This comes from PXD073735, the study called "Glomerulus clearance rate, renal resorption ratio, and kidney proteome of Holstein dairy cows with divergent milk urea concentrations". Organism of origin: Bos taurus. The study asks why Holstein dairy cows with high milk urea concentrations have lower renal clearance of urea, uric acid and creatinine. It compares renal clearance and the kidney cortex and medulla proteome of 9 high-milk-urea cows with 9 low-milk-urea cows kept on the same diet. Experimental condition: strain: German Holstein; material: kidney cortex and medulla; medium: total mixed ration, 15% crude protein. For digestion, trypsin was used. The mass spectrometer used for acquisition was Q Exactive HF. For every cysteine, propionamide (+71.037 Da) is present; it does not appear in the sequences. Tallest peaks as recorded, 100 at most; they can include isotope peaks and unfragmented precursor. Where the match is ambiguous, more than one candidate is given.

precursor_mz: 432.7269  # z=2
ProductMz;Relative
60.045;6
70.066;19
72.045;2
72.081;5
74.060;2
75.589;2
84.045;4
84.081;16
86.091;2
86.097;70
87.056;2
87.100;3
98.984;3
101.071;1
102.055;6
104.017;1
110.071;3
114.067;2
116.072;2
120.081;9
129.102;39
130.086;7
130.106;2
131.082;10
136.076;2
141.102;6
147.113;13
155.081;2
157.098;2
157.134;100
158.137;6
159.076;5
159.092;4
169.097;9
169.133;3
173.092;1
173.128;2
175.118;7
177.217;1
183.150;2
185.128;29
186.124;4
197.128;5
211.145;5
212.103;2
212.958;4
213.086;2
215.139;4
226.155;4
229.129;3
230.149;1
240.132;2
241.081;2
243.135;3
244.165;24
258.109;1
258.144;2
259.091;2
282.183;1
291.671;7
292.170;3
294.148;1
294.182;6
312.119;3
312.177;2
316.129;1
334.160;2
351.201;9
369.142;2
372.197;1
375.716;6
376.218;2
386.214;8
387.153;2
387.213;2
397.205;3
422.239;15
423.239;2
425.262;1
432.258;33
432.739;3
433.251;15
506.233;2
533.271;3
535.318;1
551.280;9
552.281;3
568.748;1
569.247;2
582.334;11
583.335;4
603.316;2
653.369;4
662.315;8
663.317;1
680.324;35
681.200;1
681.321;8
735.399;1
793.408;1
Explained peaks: 157.134 (a2), 86.097 (imm. L/I), 129.102 (y1-H2O), 680.324 (y6), 185.128 (b2), 84.081 (imm. K-NH3), 422.239 (y4), 147.113 (y1), 551.280 (y5), 120.081 (imm. F), 351.201 (y3), 681.321 (y6+i), 662.315 (y6-H2O), 130.086 (y1-NH3), 102.055 (imm. E), 158.137 (a2+i), 294.182 (y2), 215.139 (internal LE-CO), 84.045 (imm. E-H2O), 243.135 (internal LE), 533.271 (y5-H2O), 397.205 (y7^2), 552.281 (y5+i), 87.100 (imm. L/I+i), 423.239 (y4+i), 259.091 (internal EE), 130.106 (y1-H2O+i), 387.153 (internal EEAG), 241.081 (internal EE-H2O), 663.317 (y6-H2O+i), 793.408 (y7), 258.109 (internal EAG)
Peptide call: ALEEAGFK
Assignment confidence: confident, 98%
Theoretical neutral mass: 863.4389 Da
Precursor mass error: +0.4 ppm
Explained intensity: 59%
Cleavages seen: 7 of 7
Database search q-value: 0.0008
From protein: Calpain-2 catalytic subunit (CAPN2, Q27971)
Protein positions: 630-637
Species: Bos taurus